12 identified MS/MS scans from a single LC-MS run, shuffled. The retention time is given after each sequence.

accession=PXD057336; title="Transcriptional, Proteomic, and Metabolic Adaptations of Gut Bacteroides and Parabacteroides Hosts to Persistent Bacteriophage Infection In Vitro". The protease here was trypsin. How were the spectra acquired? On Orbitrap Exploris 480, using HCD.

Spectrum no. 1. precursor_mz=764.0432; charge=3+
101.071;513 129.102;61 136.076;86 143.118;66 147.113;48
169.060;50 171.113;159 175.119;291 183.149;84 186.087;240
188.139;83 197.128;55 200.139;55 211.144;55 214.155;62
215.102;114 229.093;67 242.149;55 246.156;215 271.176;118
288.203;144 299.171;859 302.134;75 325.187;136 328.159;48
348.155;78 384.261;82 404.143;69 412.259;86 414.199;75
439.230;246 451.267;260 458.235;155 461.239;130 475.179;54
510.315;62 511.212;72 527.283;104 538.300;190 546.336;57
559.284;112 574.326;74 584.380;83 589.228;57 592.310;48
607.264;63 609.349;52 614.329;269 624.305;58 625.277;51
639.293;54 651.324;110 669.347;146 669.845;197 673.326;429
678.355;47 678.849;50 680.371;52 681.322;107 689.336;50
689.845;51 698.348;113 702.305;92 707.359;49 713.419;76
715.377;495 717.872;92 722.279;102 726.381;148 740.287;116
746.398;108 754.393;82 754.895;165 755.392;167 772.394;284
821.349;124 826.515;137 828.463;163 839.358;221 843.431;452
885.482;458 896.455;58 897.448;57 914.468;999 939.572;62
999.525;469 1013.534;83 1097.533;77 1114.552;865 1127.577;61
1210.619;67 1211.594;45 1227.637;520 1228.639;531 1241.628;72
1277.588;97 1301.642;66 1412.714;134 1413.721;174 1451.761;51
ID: VDSYGSMVPINNVAAVNTPDAR
Chance of being right: 99%
Peak identities: 175.119 (y1), 246.156 (y2), 458.235 (y4), 559.284 (y5), 673.326 (y6), 772.394 (y7), 843.431 (y8), 914.468 (y9), 1013.534 (y10), 1127.577 (y11), 1241.628 (y12), 1451.761 (y14), 726.381 (y14++), 215.102 (b2), 302.134 (b3), 740.287 (b7), 839.358 (b8), 1277.588 (b12), 328.159 (y6-H2O++), 896.455 (y9-H2O), 897.448 (y9-NH3), 669.347 (y13-NH3++), 717.872 (y14-NH3++), 722.279 (b7-H2O), 821.349 (b8-H2O), 242.149 (int. VAA), 325.187 (int. PIN), 439.230 (int. PINN), 538.300 (int. PINNV), 136.076 (Imm-Y), 669.845 (y13-NH3++ isotope)
Probably mixed in: IGQLDNGLTYYIR, 2+, precursor 763.40. Ions: 171.113 (b2), 288.203 (y2), 299.171 (b3), 451.267 (y3), 527.283 (b5), 614.329 (y4), 698.348 (b7), 715.377 (y5), 828.463 (y6), 885.482 (y7), 999.525 (y8), 1114.552 (y9), 1227.637 (y10), 1412.714 (y12)
Eluted at 82.6 min

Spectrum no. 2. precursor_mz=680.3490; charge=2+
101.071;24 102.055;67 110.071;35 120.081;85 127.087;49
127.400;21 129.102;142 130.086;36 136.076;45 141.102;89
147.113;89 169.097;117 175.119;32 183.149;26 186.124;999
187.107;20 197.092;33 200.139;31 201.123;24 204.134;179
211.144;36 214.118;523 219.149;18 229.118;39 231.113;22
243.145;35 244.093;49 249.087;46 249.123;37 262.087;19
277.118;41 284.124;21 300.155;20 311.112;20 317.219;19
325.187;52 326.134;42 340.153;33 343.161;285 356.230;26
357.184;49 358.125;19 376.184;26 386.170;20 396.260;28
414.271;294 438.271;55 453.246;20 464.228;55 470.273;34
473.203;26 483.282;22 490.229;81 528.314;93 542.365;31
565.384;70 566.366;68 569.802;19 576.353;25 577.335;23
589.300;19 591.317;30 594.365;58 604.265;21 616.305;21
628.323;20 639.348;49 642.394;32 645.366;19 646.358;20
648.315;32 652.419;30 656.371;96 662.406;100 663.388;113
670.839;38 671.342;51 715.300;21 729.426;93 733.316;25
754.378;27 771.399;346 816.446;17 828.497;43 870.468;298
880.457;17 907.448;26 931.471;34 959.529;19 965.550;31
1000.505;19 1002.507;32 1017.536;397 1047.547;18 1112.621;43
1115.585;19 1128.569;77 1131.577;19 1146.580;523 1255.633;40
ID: NVEFVDQNPIGK
Chance of being right: 99%
Peak identities: 147.113 (y1), 204.134 (y2), 317.219 (y3), 414.271 (y4), 528.314 (y5), 656.371 (y6), 771.399 (y7), 870.468 (y8), 1017.536 (y9), 1146.580 (y10), 214.118 (b2), 343.161 (b3), 490.229 (b4), 589.300 (b5), 129.102 (y1-H2O), 130.086 (y1-NH3), 187.107 (y2-NH3), 396.260 (y4-H2O), 639.348 (y6-NH3), 754.378 (y7-NH3), 1000.505 (y9-NH3), 1128.569 (y10-H2O), 197.092 (b2-NH3), 326.134 (b3-NH3), 473.203 (b4-NH3), 186.124 (a2), 671.342 (prec-H2O++), 183.149 (int. PI-CO), 201.123 (int. VE-CO), 211.144 (int. PI), 229.118 (int. VE), 244.093 (int. DQ), 249.123 (int. EF-CO), 277.118 (int. EF), 325.187 (int. NPI), 376.184 (int. VEF), 453.246 (int. QNPI), 101.071 (Imm-Q), 102.055 (Imm-E), 120.081 (Imm-F)
Eluted at 63.3 min

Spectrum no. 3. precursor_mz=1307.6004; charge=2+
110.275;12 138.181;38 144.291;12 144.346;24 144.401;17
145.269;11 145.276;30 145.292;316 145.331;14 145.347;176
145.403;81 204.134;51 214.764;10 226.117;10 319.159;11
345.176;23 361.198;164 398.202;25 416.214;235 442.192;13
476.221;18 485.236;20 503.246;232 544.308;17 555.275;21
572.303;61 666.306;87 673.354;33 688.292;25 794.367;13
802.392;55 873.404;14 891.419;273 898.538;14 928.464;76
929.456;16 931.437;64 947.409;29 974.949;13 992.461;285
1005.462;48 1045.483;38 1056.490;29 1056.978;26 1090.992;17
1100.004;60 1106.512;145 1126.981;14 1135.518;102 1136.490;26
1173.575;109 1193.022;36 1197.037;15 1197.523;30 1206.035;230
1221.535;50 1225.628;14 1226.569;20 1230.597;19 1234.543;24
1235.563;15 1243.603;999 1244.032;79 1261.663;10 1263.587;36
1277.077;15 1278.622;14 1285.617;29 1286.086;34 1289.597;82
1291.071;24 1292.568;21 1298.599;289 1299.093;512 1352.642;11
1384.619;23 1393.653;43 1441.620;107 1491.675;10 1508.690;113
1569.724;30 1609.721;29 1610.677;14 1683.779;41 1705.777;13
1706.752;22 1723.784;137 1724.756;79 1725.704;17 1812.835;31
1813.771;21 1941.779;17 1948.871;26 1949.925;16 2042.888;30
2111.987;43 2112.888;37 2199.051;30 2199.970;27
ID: KTDNITEENKGYDTNPQYSPDGK
Chance of being right: 99%
Peak identities: 204.134 (y2), 319.159 (y3), 416.214 (y4), 503.246 (y5), 666.306 (y6), 794.367 (y7), 891.419 (y8), 1005.462 (y9), 1106.512 (y10), 1221.535 (y11), 1384.619 (y12), 1441.620 (y13), 1569.724 (y14), 1683.779 (y15), 1812.835 (y16), 2042.888 (y18), 1135.518 (y20++), 1193.022 (y21++), 345.176 (b3), 572.303 (b5), 673.354 (b6), 802.392 (b7), 931.437 (b8), 1045.483 (b9), 1173.575 (b10), 1230.597 (b11), 1393.653 (b12), 1508.690 (b13), 1609.721 (b14), 1723.784 (b15), 1948.871 (b17), 974.949 (b17++), 2111.987 (b18), 1056.490 (b18++), 1100.004 (b19++), 1206.035 (b21++), 1234.543 (b22++), 398.202 (y4-H2O), 485.236 (y5-H2O), 873.404 (y8-H2O), 1126.981 (y20-NH3++), 442.192 (b4-NH3), 555.275 (b5-NH3), 1491.675 (b13-NH3), 1705.777 (b15-H2O), 1706.752 (b15-NH3), 1090.992 (b19-H2O++), 1197.037 (b21-H2O++), 1197.523 (b21-NH3++), 544.308 (a5), 1298.599 (prec-H2O++), 1299.093 (prec-NH3++), 226.117 (int. PQ), 688.292 (int. PQYSPD)
Eluted at 41.6 min

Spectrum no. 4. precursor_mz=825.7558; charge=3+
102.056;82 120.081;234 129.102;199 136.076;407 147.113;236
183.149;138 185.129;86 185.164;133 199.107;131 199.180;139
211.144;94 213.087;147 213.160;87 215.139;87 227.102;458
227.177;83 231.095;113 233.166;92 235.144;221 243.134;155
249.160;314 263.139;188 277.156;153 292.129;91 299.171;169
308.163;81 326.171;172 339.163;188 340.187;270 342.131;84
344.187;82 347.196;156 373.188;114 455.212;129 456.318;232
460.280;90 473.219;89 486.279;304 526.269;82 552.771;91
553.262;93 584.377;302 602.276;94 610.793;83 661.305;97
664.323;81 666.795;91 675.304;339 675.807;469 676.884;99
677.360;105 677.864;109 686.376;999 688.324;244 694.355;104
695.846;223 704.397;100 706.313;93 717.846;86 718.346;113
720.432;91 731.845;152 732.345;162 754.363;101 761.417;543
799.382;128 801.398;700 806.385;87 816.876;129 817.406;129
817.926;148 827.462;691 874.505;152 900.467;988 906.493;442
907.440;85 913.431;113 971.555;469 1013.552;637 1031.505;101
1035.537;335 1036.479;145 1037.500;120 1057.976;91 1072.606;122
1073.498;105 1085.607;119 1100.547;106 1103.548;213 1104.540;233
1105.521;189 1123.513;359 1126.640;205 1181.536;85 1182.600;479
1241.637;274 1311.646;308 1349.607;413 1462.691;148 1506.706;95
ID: LYNC(cam)LKDESPEIIVDPEIAEK
Chance of being right: 90%
Peak identities: 147.113 (y1), 347.196 (y3), 460.280 (y4), 686.376 (y6), 801.398 (y7), 900.467 (y8), 1013.552 (y9), 1126.640 (y10), 277.156 (b2), 664.323 (b5), 907.440 (b7), 1036.479 (b8), 1123.513 (b9), 610.793 (b10++), 1349.607 (b11), 675.304 (b11++), 1462.691 (b12), 731.845 (b12++), 1100.547 (b19++), 129.102 (y1-H2O), 373.188 (b3-H2O), 553.262 (b9-H2O++), 602.276 (b10-NH3++), 666.795 (b11-NH3++), 249.160 (a2), 340.187 (int. PEI), 342.131 (int. DPE), 455.212 (int. DPEI), 102.056 (Imm-E), 136.076 (Imm-Y), 675.807 (b11++ isotope), 732.345 (b12++ isotope)
Eluted at 81.9 min

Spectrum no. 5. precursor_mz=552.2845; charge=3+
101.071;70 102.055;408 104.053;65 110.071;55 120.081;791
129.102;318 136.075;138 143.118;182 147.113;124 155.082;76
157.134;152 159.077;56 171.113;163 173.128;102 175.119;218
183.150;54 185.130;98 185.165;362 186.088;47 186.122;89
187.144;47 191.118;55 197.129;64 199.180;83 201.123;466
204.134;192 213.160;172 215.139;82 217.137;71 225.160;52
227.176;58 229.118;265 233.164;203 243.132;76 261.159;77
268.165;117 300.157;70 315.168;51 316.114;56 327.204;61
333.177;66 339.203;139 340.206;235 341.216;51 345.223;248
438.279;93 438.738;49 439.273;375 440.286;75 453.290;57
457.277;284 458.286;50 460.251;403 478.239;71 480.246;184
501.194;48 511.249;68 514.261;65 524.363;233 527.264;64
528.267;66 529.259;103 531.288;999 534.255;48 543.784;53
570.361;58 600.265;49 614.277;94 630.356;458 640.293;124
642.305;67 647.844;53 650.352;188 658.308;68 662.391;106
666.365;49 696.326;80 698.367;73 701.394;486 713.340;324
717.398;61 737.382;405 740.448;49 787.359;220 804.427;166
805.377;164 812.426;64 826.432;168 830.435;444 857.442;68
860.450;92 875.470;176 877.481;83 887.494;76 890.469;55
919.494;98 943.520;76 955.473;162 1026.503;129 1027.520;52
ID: EGDKVEFLSGIFEGK
Chance of being right: 99%
Peak identities: 147.113 (y1), 204.134 (y2), 333.177 (y3), 480.246 (y4), 650.352 (y6), 737.382 (y7), 529.259 (b5), 658.308 (b6), 805.377 (b7), 129.102 (y1-H2O), 186.122 (y2-H2O), 315.168 (y3-H2O), 511.249 (b5-H2O), 640.293 (b6-H2O), 787.359 (b7-H2O), 102.055 (a1), 159.077 (a2), 120.081 (Imm-F)
Probably mixed in: VIGQDEAIEAVADAVR, 3+, precursor 552.62. Ions: 175.119 (y1), 213.160 (b2), 345.223 (y3), 460.251 (y4), 531.288 (y5), 630.356 (y6), 642.305 (b6), 701.394 (y7), 826.432 (b8), 830.435 (y8), 943.520 (y9), 955.473 (b9), 1026.503 (b10)
Eluted at 87.5 min

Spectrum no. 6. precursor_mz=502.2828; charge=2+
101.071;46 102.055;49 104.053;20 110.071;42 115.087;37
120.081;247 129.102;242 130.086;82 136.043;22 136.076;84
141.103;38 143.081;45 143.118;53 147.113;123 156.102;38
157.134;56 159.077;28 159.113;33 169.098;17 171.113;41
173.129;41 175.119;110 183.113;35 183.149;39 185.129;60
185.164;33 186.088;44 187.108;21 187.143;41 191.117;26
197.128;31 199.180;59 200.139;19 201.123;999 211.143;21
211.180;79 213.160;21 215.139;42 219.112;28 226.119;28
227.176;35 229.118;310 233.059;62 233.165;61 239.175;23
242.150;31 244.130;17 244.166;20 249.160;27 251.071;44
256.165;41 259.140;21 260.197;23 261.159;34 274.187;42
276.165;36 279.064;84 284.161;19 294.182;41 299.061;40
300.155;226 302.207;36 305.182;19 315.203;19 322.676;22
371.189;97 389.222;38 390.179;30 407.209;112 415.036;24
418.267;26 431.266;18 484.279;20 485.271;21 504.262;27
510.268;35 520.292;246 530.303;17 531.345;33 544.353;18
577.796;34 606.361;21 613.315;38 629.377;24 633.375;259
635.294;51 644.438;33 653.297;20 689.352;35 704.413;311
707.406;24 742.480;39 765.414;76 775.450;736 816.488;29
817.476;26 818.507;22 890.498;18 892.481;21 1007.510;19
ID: DIAALIMTR
Chance of being right: 99%
Peak identities: 175.119 (y1), 276.165 (y2), 407.209 (y3), 520.292 (y4), 633.375 (y5), 704.413 (y6), 775.450 (y7), 229.118 (b2), 300.155 (b3), 371.189 (b4), 484.279 (b5), 259.140 (y2-NH3), 390.179 (y3-NH3), 201.123 (a2), 115.087 (int. AA-CO), 143.081 (int. AA), 157.134 (int. IA-CO), 185.129 (int. IA), 199.180 (int. LI-CO), 227.176 (int. LI), 256.165 (int. IAA), 104.053 (Imm-M)
Eluted at 88.2 min

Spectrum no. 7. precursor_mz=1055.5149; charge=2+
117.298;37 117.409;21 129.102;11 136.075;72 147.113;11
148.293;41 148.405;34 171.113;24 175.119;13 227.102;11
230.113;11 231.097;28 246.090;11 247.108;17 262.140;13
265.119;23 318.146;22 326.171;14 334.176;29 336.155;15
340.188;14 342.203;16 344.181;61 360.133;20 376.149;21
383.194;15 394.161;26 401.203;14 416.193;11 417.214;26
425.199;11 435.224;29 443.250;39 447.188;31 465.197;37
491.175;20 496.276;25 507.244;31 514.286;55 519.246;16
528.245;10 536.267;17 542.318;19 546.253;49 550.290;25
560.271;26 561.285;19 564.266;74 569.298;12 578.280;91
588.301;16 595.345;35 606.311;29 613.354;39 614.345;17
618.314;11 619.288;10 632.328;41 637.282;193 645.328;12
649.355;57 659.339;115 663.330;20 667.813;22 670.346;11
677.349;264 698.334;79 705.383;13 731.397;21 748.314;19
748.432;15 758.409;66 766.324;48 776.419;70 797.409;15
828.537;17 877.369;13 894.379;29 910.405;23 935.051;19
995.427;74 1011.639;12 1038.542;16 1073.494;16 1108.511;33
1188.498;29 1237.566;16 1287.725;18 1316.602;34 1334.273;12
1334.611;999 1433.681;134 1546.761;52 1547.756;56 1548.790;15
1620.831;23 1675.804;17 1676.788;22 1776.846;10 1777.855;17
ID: VAYTELVPEITQEPDYDK
Chance of being right: 99%
Peak identities: 147.113 (y1), 262.140 (y2), 425.199 (y3), 637.282 (y5), 766.324 (y6), 894.379 (y7), 995.427 (y8), 1108.511 (y9), 1237.566 (y10), 619.288 (y10++), 1334.611 (y11), 667.813 (y11++), 1433.681 (y12), 1546.761 (y13), 1675.804 (y14), 1776.846 (y15), 171.113 (b2), 334.176 (b3), 435.224 (b4), 564.266 (b5), 677.349 (b6), 776.419 (b7), 129.102 (y1-H2O), 748.314 (y6-H2O), 877.369 (y7-NH3), 1316.602 (y11-H2O), 417.214 (b4-H2O), 546.253 (b5-H2O), 659.339 (b6-H2O), 758.409 (b7-H2O), 536.267 (a5), 649.355 (a6), 227.102 (int. PE), 230.113 (int. TQ), 231.097 (int. TE), 247.108 (int. YT-H2O), 265.119 (int. YT), 318.146 (int. AYT-H2O), 326.171 (int. VPE), 336.155 (int. AYT), 340.188 (int. PEI), 342.203 (int. ELV), 344.181 (int. TEL), 376.149 (int. PDY), 394.161 (int. YTE), 443.250 (int. TELV), 465.197 (int. AYTE), 491.175 (int. PDYD), 507.244 (int. YTEL), 698.334 (int. PEITQE), 136.075 (Imm-Y), 1547.756 (y13 isotope), 1777.855 (y15 isotope)
Eluted at 88.7 min

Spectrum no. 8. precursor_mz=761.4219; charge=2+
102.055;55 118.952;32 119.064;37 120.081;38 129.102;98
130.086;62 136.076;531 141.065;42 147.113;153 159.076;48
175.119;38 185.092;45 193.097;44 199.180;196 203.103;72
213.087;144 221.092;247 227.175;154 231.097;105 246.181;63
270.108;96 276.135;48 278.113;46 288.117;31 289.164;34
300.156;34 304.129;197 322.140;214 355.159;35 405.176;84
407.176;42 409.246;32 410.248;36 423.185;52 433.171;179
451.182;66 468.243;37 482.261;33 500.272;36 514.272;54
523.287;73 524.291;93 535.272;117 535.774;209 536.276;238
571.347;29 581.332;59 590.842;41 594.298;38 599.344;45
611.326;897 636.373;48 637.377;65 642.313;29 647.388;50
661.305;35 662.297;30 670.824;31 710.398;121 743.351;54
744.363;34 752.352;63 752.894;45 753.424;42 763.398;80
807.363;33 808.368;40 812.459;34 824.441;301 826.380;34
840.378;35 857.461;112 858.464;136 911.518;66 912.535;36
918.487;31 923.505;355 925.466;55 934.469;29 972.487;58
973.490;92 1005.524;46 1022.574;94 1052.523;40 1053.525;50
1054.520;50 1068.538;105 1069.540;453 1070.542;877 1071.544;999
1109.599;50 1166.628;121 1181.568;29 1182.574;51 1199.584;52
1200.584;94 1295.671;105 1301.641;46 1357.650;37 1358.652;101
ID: LLEGSVVNVPPQGGR
Chance of being right: 99%
Peak identities: 175.119 (y1), 289.164 (y3), 514.272 (y5), 611.326 (y6), 710.398 (y7), 824.441 (y8), 923.505 (y9), 1022.574 (y10), 1109.599 (y11), 1166.628 (y12), 1295.671 (y13), 227.175 (b2), 500.272 (b5), 599.344 (b6), 812.459 (b8), 911.518 (b9), 594.298 (y6-NH3), 482.261 (b5-H2O), 581.332 (b6-H2O), 199.180 (a2), 571.347 (a6), 300.156 (int. LEG), 102.055 (Imm-E)
Probably mixed in: YGTEPDGYINYVK, 2+, precursor 759.86. Ions: 147.113 (y1), 221.092 (b2), 246.181 (y2), 322.140 (b3), 409.246 (y3), 451.182 (b4), 523.287 (y4), 636.373 (y5), 1068.538 (y9)
Eluted at 65.1 min

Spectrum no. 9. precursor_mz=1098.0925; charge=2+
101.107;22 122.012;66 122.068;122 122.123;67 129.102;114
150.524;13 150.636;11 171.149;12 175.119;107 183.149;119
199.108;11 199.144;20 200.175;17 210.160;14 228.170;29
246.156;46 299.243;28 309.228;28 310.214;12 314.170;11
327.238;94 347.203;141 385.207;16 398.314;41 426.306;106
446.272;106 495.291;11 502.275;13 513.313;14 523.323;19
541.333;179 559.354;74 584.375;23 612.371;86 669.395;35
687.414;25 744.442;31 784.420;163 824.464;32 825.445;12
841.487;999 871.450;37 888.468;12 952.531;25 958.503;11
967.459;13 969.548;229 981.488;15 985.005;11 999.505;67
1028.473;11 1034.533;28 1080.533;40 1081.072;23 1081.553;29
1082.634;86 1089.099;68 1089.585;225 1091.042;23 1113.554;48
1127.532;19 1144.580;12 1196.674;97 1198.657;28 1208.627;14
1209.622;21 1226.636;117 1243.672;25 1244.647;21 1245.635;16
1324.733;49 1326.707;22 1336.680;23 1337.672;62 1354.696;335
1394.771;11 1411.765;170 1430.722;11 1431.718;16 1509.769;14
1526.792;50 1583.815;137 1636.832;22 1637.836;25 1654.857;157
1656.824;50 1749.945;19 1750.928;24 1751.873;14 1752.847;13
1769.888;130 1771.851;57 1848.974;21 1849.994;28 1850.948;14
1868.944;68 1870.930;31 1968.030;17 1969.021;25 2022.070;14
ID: KVVVDAGDSQNLQPGQIVTAR
Chance of being right: 99%
Peak identities: 175.119 (y1), 246.156 (y2), 347.203 (y3), 446.272 (y4), 559.354 (y5), 687.414 (y6), 744.442 (y7), 841.487 (y8), 969.548 (y9), 1082.634 (y10), 1196.674 (y11), 1324.733 (y12), 1411.765 (y13), 1526.792 (y14), 1583.815 (y15), 1654.857 (y16), 1769.888 (y17), 1868.944 (y18), 1968.030 (y19), 228.170 (b2), 327.238 (b3), 426.306 (b4), 541.333 (b5), 612.371 (b6), 669.395 (b7), 784.420 (b8), 871.450 (b9), 999.505 (b10), 1113.554 (b11), 1226.636 (b12), 1354.696 (b13), 1636.832 (b16), 1848.974 (b18), 824.464 (y8-NH3), 1509.769 (y14-NH3), 1637.836 (y16-NH3), 1751.873 (y17-H2O), 1752.847 (y17-NH3), 1850.948 (y18-H2O), 210.160 (b2-H2O), 309.228 (b3-H2O), 310.214 (b3-NH3), 523.323 (b5-H2O), 1208.627 (b12-H2O), 1336.680 (b13-H2O), 1337.672 (b13-NH3), 101.107 (a1), 200.175 (a2), 299.243 (a3), 398.314 (a4), 584.375 (a6), 1326.707 (a13), 1089.585 (prec-NH3++), 171.149 (int. VV-CO), 199.144 (int. VV), 314.170 (int. VVD), 385.207 (int. VVDA), 495.291 (int. PGQIV), 1969.021 (y19 isotope)
Eluted at 59.9 min

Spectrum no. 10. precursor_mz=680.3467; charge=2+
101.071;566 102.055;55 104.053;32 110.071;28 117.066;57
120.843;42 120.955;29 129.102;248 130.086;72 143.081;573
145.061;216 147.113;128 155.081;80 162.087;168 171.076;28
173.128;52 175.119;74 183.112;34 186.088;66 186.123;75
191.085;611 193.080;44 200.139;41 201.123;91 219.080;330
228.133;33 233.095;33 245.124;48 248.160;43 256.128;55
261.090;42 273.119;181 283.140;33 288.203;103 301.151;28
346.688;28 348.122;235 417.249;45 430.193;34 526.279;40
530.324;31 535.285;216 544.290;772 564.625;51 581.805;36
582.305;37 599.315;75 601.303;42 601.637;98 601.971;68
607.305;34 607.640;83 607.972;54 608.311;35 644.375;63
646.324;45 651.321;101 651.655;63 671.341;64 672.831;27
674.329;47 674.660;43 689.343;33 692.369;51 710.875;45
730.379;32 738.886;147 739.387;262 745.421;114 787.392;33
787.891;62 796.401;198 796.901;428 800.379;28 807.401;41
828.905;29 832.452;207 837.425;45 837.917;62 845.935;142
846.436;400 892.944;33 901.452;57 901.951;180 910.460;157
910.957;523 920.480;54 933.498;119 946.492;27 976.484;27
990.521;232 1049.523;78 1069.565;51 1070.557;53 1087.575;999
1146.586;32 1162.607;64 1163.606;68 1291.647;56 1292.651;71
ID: SGQPGTSTNLEIR
Chance of being right: 99%
Peak identities: 175.119 (y1), 288.203 (y2), 417.249 (y3), 530.324 (y4), 644.375 (y5), 745.421 (y6), 832.452 (y7), 933.498 (y8), 990.521 (y9), 1087.575 (y10), 544.290 (y10++), 145.061 (b2), 273.119 (b3), 1069.565 (y10-H2O), 535.285 (y10-H2O++), 599.315 (y11-H2O++), 117.066 (a2), 245.124 (a3), 671.341 (prec-H2O++), 256.128 (int. PGT), 283.140 (int. GQP), 101.071 (Imm-Q), 102.055 (Imm-E)
Probably mixed in: SMEVDGKEIEIDRSNSTK, 3+, precursor 680.00. Ions: 147.113 (y1), 219.080 (b2), 248.160 (y2), 348.122 (b3), 692.369 (y6), 807.401 (y7), 920.480 (y8), 1049.523 (y9), 1162.607 (y10), 1291.647 (y11)
Eluted at 47.3 min

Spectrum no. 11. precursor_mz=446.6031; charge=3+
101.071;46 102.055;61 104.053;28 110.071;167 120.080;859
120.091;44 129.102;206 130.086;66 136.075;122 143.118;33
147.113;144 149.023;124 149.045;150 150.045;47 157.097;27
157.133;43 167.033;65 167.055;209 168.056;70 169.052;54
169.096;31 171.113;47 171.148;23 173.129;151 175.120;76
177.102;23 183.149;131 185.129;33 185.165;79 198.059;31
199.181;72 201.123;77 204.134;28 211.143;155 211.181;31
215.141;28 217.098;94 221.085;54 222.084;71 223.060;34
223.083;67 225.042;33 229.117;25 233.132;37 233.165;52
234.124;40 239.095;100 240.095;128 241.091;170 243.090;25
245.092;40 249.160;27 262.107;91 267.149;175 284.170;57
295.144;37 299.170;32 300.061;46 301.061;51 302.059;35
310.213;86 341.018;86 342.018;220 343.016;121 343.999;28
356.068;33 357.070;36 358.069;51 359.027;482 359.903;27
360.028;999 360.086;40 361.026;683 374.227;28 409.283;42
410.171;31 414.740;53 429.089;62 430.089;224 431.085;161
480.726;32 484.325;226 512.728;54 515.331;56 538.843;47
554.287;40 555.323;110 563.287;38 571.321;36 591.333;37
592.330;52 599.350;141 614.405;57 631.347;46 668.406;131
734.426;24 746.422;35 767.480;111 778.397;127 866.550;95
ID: FNPLVVLASIHK
Chance of being right: 99%
Peak identities: 147.113 (y1), 284.170 (y2), 555.323 (y5), 668.406 (y6), 767.480 (y7), 866.550 (y8), 538.843 (y10++), 571.321 (b5), 129.102 (y1-H2O), 130.086 (y1-NH3), 245.092 (b2-NH3), 234.124 (a2), 310.213 (int. PLV), 409.283 (int. PLVV), 110.071 (Imm-H), 120.080 (Imm-F)
Probably mixed in: FFDPVLR, 2+, precursor 447.25. Ions: 175.120 (y1), 295.144 (b2), 410.171 (b3), 484.325 (y4), 599.350 (y5), 746.422 (y6)
Eluted at 103.6 min

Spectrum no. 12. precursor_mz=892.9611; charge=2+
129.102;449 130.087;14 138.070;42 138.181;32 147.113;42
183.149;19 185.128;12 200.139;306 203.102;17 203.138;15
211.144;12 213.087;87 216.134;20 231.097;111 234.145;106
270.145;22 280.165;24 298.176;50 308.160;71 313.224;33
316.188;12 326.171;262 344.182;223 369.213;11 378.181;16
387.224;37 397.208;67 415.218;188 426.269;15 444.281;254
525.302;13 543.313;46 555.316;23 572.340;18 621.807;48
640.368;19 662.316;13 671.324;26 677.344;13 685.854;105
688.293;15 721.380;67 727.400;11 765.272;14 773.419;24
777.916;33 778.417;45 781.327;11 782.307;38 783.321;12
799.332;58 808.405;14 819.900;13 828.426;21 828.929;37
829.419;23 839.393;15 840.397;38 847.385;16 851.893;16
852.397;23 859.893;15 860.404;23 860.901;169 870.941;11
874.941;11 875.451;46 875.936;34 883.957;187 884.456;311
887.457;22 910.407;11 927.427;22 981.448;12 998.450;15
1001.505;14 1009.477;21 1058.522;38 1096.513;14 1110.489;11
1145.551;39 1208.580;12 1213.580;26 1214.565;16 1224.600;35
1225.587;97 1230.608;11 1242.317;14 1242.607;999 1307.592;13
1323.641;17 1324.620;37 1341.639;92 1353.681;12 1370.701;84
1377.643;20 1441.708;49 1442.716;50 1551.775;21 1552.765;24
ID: ETIAKPSGNNSNQPLSK
Chance of being right: 99%
Peak identities: 147.113 (y1), 234.145 (y2), 444.281 (y4), 572.340 (y5), 773.419 (y7), 887.457 (y8), 1001.505 (y9), 1058.522 (y10), 1145.551 (y11), 1242.607 (y12), 621.807 (y12++), 1370.701 (y13), 685.854 (y13++), 721.380 (y14++), 777.916 (y15++), 231.097 (b2), 344.182 (b3), 415.218 (b4), 543.313 (b5), 640.368 (b6), 727.400 (b7), 1213.580 (b12), 1341.639 (b13), 671.324 (b13++), 1551.775 (b15), 819.900 (b16++), 129.102 (y1-H2O), 130.087 (y1-NH3), 216.134 (y2-H2O), 426.269 (y4-H2O), 555.316 (y5-NH3), 1224.600 (y12-H2O), 1225.587 (y12-NH3), 1353.681 (y13-NH3), 677.344 (y13-NH3++), 213.087 (b2-H2O), 326.171 (b3-H2O), 397.208 (b4-H2O), 525.302 (b5-H2O), 1324.620 (b13-NH3), 662.316 (b13-H2O++), 203.102 (a2), 316.188 (a3), 387.224 (a4), 883.957 (prec-H2O++), 183.149 (int. PL-CO), 185.128 (int. IA), 200.139 (int. AK), 211.144 (int. PL), 280.165 (int. PLS-H2O), 298.176 (int. PLS), 313.224 (int. IAK), 778.417 (y15++ isotope), 884.456 (prec-H2O++ isotope), 1552.765 (b15 isotope)
Eluted at 37.0 min